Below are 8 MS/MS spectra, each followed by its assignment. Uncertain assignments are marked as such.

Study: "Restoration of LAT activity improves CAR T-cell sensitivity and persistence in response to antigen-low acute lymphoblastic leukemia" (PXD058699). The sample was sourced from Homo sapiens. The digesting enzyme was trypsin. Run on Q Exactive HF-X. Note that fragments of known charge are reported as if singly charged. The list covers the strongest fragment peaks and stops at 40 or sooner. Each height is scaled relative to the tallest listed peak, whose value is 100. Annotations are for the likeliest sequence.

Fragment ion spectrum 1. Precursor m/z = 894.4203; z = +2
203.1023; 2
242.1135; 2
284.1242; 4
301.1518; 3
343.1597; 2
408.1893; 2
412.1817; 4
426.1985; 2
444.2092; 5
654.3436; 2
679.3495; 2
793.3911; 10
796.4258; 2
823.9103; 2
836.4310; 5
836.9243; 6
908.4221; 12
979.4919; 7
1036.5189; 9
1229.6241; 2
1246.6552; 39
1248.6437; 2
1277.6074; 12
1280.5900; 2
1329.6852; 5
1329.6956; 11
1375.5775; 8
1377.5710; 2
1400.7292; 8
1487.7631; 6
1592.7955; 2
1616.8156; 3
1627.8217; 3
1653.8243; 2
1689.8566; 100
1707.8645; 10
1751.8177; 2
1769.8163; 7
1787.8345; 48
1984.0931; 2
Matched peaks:
b2: 203.1023
b4-H2O: 343.1597
b5-H3PO4: 444.2092
b7-H3PO4: 654.3436
y5: 679.3495
y6: 793.3911
y7: 908.4221
y8: 1036.5189
y10-NH3: 1229.6241
y10: 1246.6552
y11-H3PO4: 1329.6956
y12-H3PO4: 1400.7292
y13-H3PO4: 1487.7631
precursor: 1787.8345
Likeliest peptide: TTSAT[+79.9663]PLKDNTQQFR (confidence 90%) or TTS[+79.9663]ATPLKDNTQQFR (confidence 5%)
Same sequence; the site is what is uncertain.
PTMs: phosphorylation on T5 | Molecular formula: C72H119N22O29P | Theoretical neutral mass: 1786.8251 Da | Explained intensity: 44%

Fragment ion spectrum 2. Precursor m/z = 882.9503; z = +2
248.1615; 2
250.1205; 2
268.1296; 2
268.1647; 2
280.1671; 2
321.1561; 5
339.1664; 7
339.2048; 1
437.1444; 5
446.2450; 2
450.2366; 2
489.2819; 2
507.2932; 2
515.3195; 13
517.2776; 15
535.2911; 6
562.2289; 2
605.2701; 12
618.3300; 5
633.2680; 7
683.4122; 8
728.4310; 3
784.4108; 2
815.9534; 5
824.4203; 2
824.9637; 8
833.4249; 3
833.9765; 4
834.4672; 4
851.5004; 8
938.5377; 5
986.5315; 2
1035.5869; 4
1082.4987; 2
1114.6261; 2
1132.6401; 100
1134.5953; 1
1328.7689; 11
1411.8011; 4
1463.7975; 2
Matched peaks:
y2: 248.1615
int. PGL: 268.1647
b4-H3PO4: 339.1664
int. APGL: 339.2048
b4: 437.1444
int. PPSPA: 450.2366
y5: 515.3195
b6-H3PO4: 535.2911
int. PST[+79.9663]PV: 562.2289
a6: 605.2701
b6: 633.2680
y7: 683.4122
y9-NH3: 834.4672
y9: 851.5004
y10: 938.5377
y11: 1035.5869
b11: 1082.4987
y12-H2O: 1114.6261
y12: 1132.6401
y14: 1328.7689
y15-H3PO4: 1411.8011
Likeliest peptide: APST[+79.9663]PVPPSPAPAPGLTK (confidence 75%) or APS[+79.9663]TPVPPSPAPAPGLTK (confidence 25%)
Same sequence; the site is what is uncertain.

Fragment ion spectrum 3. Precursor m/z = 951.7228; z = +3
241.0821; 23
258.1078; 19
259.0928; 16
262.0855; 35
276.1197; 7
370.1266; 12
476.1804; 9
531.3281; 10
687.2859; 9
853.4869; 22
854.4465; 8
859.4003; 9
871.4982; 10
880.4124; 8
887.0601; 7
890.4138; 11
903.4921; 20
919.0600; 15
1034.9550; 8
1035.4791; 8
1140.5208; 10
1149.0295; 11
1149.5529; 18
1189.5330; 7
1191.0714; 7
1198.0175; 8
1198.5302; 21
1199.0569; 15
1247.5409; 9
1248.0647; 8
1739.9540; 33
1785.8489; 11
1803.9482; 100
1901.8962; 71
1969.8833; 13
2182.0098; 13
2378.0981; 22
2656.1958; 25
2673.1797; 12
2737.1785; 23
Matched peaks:
b2: 262.0855
b4: 476.1804
y4: 531.3281
y7: 890.4138
precursor-H3PO4 3+: 919.0600
y19-H3PO4 2+: 1140.5208
y20-H3PO4 2+: 1198.0175
y21-H3PO4 2+: 1247.5409
Likeliest peptide: NM[+15.9949]VDLVNTHHLHS[+79.9663]SS[+79.9663]DDEDDRLK (confidence 15%) or NM[+15.9949]VDLVNTHHLHS[+79.9663]S[+79.9663]SDDEDDRLK (confidence 10%) or NM[+15.9949]VDLVNTHHLHSS[+79.9663]S[+79.9663]DDEDDRLK (confidence 10%) or NM[+15.9949]VDLVNT[+79.9663]HHLHS[+79.9663]SSDDEDDRLK (confidence 10%)
Same sequence; the site is what is uncertain.

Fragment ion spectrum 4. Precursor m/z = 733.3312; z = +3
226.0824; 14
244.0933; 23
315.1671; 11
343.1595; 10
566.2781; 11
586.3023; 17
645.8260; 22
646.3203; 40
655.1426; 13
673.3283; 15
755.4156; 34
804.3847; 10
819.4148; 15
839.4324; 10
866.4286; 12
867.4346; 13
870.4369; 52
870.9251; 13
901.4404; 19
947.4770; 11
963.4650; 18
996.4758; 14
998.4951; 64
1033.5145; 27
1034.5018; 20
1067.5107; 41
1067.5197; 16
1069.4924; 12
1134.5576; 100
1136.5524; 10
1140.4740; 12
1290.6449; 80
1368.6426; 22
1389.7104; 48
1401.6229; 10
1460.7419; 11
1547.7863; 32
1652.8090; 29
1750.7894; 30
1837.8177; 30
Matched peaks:
b3-H2O: 244.0933
b4-H2O: 343.1595
int. PSSWK: 586.3023
y5: 646.3203
y7: 804.3847
y8: 901.4404
y18-H3PO4 2+: 963.4650
y9: 998.4951
y10-H3PO4: 1067.5197
y15-H3PO4: 1652.8090
y15: 1750.7894
y16: 1837.8177
Likeliest peptide: SSSVSPSSWKS[+79.9663]PPASPESWK (confidence 70%) or SSSVSPSS[+79.9663]WKSPPASPESWK (confidence 5%) or SSSVSPS[+79.9663]SWKSPPASPESWK (confidence 5%)
Same sequence; the site is what is uncertain.

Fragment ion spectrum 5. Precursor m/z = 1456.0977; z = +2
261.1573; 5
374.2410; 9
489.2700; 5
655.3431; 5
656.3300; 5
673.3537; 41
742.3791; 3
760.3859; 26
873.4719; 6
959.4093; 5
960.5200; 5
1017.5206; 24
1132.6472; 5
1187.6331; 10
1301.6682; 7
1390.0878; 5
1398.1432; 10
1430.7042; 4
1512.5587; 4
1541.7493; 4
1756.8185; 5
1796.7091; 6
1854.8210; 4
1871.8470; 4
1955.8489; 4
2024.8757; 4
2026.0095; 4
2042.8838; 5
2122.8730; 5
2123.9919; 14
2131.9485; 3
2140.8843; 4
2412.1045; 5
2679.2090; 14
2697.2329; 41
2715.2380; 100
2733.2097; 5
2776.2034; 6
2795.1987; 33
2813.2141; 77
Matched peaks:
y2: 261.1573
y3: 374.2410
y4: 489.2700
y6-H2O: 655.3431
y6-NH3: 656.3300
y6: 673.3537
y7-H2O: 742.3791
y7: 760.3859
y8: 873.4719
b10-H3PO4: 959.4093
y10: 1017.5206
y12: 1187.6331
y13: 1301.6682
y14: 1430.7042
b14-H3PO4: 1512.5587
y15-NH3: 1541.7493
y17-H3PO4: 1756.8185
b17-H3PO4: 1796.7091
y17: 1854.8210
y18-H3PO4: 1871.8470
b21-H3PO4: 2140.8843
Likeliest peptide: S[+79.9663]SQGTESGKDS[+79.9663]EQENGLGSLSPSDLNK (confidence 45%) or SS[+79.9663]QGTESGKDS[+79.9663]EQENGLGSLSPSDLNK (confidence 25%) or SSQGT[+79.9663]ESGKDS[+79.9663]EQENGLGSLSPSDLNK (confidence 10%) or SSQGTES[+79.9663]GKDS[+79.9663]EQENGLGSLSPSDLNK (confidence 10%)
Same sequence; the site is what is uncertain.

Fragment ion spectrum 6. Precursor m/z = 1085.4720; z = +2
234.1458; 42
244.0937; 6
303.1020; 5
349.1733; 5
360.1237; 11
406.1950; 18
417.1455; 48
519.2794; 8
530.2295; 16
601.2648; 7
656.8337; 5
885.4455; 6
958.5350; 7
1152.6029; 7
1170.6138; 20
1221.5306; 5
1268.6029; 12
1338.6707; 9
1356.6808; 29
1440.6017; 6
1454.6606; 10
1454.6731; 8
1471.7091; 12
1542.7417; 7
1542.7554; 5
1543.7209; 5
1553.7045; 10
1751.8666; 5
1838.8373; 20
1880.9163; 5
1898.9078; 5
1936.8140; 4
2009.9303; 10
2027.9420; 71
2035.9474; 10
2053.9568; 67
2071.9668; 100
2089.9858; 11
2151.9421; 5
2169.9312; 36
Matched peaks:
y2: 234.1458
int. EGG: 244.0937
b2: 303.1020
y3: 349.1733
b3: 360.1237
y4: 406.1950
b4: 417.1455
y5: 519.2794
b5: 530.2295
b6: 601.2648
y18-H3PO4 2+: 885.4455
y9-H3PO4: 958.5350
y11-H3PO4: 1170.6138
y11: 1268.6029
y13-H3PO4: 1356.6808
b14-H3PO4: 1440.6017
y13: 1454.6606
y14-H3PO4: 1471.7091
y15-H3PO4: 1542.7417
b15-H3PO4: 1553.7045
b18-H3PO4: 1838.8373
y19-H3PO4: 1898.9078
b18: 1936.8140
Likeliest peptide: [+42.0106]-MEGGLADGEPDRTS[+79.9663]LLGDSK (confidence 65%) or [+42.0106]-MEGGLADGEPDRT[+79.9663]SLLGDSK (confidence 30%)
Same sequence; the site is what is uncertain.

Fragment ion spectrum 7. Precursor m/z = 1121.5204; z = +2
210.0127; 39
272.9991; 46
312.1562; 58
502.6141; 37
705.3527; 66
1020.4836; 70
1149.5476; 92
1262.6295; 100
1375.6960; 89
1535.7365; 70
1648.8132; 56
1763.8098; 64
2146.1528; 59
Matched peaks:
int. PVD: 312.1562
y7: 705.3527
y10: 1020.4836
y11: 1149.5476
y12: 1262.6295
y13: 1375.6960
y14: 1535.7365
y15: 1648.8132
Likeliest peptide: TT[+79.9663]PVDLC[+57.0215]LLEESVGSLEGSR (confidence 75%) or T[+79.9663]TPVDLC[+57.0215]LLEESVGSLEGSR (confidence 15%)
Same sequence; the site is what is uncertain.

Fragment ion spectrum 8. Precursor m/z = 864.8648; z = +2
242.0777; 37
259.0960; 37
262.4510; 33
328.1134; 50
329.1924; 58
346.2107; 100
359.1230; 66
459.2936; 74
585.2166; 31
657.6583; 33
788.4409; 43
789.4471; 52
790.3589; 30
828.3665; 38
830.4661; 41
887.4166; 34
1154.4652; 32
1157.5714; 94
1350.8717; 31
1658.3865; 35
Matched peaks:
b3-H2O: 328.1134
y3: 346.2107
y4: 459.2936
b5-H2O: 585.2166
y7: 830.4661
y10-H3PO4: 1157.5714
Likeliest peptide: ESEQES[+79.9663]EEEILAQK (confidence 90%)
PTMs: phosphorylation on S6 | Molecular formula: C67H110N17O34P | Theoretical neutral mass: 1727.7139 Da | Explained intensity: 41%